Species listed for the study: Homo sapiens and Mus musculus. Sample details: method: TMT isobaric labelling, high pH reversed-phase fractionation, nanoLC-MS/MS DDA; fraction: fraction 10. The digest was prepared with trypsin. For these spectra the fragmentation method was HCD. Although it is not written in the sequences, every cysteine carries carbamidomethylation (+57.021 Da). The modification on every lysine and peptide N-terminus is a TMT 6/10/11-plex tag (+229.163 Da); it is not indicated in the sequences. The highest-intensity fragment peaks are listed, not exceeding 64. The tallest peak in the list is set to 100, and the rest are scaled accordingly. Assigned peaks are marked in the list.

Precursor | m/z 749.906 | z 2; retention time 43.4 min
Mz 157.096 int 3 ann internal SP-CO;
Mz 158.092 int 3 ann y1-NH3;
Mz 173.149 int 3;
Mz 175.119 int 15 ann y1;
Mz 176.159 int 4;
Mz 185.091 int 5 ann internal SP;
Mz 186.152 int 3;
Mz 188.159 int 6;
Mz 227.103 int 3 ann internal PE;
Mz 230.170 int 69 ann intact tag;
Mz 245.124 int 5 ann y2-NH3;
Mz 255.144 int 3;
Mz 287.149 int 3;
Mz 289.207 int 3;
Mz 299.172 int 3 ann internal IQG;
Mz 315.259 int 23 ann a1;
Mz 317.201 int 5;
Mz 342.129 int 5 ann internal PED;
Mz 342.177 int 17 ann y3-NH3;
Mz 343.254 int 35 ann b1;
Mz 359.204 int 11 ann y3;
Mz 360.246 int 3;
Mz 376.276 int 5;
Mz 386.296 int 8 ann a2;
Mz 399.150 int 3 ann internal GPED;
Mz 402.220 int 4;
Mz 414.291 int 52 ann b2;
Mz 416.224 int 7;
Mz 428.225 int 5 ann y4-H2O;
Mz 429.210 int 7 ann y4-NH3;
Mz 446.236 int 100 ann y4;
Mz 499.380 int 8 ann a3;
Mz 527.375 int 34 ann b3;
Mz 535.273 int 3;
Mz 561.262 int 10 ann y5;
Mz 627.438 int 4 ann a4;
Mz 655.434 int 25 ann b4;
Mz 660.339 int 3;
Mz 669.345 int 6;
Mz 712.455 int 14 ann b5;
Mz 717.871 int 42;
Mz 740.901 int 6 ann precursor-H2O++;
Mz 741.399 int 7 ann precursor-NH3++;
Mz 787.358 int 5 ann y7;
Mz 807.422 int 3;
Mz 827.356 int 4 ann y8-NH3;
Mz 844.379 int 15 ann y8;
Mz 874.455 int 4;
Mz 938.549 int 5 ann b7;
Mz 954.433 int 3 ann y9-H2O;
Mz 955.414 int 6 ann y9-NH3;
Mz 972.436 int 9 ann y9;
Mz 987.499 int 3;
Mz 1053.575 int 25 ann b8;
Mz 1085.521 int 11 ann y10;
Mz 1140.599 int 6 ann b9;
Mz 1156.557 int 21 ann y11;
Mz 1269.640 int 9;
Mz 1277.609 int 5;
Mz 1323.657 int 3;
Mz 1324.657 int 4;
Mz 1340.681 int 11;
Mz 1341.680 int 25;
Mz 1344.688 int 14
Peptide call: LAIQGPEDSPSR
Confidence in the match: very strong
Also possible: none close
Modifications: only the fixed ones | Calculated monoisotopic mass: 1497.7990 Da | Share of listed intensity explained: 76% | Bonds covered: 9 of 11 | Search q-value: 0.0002 | Measured neutral mass: 1497.797 Da